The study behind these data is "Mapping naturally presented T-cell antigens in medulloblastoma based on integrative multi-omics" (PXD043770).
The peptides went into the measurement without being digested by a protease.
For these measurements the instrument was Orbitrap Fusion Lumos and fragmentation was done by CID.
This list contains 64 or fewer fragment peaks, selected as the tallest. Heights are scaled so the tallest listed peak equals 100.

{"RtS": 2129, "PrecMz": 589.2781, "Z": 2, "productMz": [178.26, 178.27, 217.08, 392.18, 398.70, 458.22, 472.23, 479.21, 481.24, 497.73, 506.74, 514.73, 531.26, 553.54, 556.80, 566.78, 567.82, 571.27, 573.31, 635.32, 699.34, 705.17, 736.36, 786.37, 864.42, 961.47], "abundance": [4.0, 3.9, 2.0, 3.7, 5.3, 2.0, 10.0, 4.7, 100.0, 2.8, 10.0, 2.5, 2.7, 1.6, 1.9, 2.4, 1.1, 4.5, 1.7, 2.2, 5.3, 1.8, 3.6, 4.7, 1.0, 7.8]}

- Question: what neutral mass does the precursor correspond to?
  With 1.00728 as the proton mass, (m/z − 1.00728) × 2 = 1176.542 Da.

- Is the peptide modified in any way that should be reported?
  No, nothing to report.

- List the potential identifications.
  SEPQTRSPEF (99%)

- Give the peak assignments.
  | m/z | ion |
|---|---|
| 217.08 | b2 |
| 392.18 | y3 |
| 472.23 | y8-H2O++ |
| 479.21 | y4 |
| 481.24 | y8++ |
| 497.73 | b9-H2O++ |
| 506.74 | b9++ |
| 635.32 | y5 |
| 699.34 | b6 |
| 736.36 | y6 |
| 786.37 | b7 |
| 864.42 | y7 |
| 961.47 | y8 |

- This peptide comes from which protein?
  Sodium/potassium-transporting ATPase subunit alpha-2 (ATP1A2, P50993), residues 220 to 229.

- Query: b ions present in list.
  b2, b6, b7 and b9.

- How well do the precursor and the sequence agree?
  The error is +0.5 ppm, given a calculated m/z of 589.2778.